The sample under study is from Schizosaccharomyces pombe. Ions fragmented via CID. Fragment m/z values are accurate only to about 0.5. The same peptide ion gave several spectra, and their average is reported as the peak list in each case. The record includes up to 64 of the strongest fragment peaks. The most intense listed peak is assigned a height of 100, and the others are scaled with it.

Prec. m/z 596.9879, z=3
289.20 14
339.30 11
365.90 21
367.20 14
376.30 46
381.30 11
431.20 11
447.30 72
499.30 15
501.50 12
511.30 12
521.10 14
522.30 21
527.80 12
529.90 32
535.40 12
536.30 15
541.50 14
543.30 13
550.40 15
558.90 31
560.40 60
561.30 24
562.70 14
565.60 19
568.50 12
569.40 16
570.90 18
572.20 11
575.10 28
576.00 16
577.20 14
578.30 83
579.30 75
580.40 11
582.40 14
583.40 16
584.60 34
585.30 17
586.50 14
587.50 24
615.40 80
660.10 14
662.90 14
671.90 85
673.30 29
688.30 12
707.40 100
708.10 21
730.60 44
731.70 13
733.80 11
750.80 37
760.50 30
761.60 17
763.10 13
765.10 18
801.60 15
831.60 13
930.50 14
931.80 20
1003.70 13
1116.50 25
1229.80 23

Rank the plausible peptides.
LPSSNFLDEIILASNR, 0.99

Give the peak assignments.
mz,ion
707.40,b_13++
671.90,b_12++
615.40,b_11++
447.30,y_4
560.40,y_5
376.30,y_3
750.80,b_14++
558.90,b_10++
673.30,y_6
1116.50,b_10
561.30,y_5 13C
1229.80,b_11
499.30,b_5
367.20,b_4-H2O
289.20,y_2
543.30,y_5-NH3
1003.70,b_9